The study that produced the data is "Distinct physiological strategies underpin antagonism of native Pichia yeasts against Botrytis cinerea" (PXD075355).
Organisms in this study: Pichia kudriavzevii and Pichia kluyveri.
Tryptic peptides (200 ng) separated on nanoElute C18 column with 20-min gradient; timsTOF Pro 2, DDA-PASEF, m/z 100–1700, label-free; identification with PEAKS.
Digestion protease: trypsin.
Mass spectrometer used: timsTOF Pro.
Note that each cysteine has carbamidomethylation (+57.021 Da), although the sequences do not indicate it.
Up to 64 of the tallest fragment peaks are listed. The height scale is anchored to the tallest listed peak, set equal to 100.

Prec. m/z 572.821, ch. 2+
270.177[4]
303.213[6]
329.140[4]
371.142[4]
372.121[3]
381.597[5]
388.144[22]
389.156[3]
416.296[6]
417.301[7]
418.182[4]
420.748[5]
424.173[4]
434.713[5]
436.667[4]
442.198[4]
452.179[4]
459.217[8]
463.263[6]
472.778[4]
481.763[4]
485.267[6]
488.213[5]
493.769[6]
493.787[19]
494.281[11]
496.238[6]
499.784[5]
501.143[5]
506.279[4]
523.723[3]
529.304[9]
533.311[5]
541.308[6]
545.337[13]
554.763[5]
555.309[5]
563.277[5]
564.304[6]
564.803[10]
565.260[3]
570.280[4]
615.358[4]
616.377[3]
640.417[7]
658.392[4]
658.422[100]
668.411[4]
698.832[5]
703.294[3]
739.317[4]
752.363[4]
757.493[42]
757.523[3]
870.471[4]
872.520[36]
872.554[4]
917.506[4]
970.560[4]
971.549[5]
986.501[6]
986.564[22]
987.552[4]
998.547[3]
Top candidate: SANDVLEIRK
Confidence: 99%
Competing matches: -
PTMs: none
Formula: C48H85N15O17
Monoisotopic mass: 1143.6248 Da
Cleavages seen: 8 of 9
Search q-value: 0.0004
Protein match: Pyruvate kinase (DAPK24_006930, A0AAV5QXX1)
Taxon: Pichia kluyveri
Neutral mass: 1143.627 Da
Peak labels: y2+ at 303.213 | b4+ at 388.144 | y3+ at 416.296 | y8-NH3++ at 485.267 | y8++ at 493.787 | y9++ at 529.304 | y4+ at 545.337 | precursor-NH3++ at 564.304 | y5-H2O+ at 640.417 | y5+ at 658.422 | y6+ at 757.493 | y7+ at 872.520 | y8+ at 986.564